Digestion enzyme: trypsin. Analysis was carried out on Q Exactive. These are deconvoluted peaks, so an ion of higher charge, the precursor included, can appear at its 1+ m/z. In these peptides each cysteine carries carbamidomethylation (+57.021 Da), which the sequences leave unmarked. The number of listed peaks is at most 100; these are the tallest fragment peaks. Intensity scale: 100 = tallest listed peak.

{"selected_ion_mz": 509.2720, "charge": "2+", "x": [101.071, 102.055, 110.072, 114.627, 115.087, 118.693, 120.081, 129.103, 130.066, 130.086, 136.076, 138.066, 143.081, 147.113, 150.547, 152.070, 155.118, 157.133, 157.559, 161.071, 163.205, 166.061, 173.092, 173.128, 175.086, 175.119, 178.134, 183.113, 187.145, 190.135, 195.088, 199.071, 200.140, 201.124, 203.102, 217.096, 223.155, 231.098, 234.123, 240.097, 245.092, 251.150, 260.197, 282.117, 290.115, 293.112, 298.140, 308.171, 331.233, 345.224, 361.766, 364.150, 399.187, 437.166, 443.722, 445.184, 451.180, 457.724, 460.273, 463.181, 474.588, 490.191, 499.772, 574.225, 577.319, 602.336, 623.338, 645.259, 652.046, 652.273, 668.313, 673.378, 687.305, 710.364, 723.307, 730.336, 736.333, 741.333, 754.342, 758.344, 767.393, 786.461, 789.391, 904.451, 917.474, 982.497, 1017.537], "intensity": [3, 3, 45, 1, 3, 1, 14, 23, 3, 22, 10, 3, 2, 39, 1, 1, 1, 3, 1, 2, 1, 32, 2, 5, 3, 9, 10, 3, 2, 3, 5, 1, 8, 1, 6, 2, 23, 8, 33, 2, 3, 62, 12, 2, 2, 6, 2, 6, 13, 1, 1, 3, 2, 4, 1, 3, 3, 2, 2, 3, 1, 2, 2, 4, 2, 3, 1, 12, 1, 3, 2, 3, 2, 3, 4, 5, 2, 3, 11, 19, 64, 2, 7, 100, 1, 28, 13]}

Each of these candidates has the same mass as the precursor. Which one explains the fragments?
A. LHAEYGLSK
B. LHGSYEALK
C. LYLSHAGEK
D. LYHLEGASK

B, which is LHGSYEALK. A count of matched b and y ions gives 4 for A, 12 for B, 2 for C and 2 for D.

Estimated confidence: almost certain
Peak identities:
102.055  imm. E
110.072  imm. H
129.103  y1-H2O
130.086  y1-NH3
136.076  imm. Y
147.113  y1
195.088  int. HG
223.155  a2
251.150  b2
260.197  y2
282.117  int. HGS
293.112  int. YE
308.171  b3
331.233  y3
364.150  int. YEA
437.166  int. GSYE
443.722  y8-H2O(2+)
445.184  int. HGSY
451.180  int. SYEA
460.273  y4
623.338  y5
687.305  b6
710.364  y6
758.344  b7
767.393  y7
904.451  y8
1017.537  prec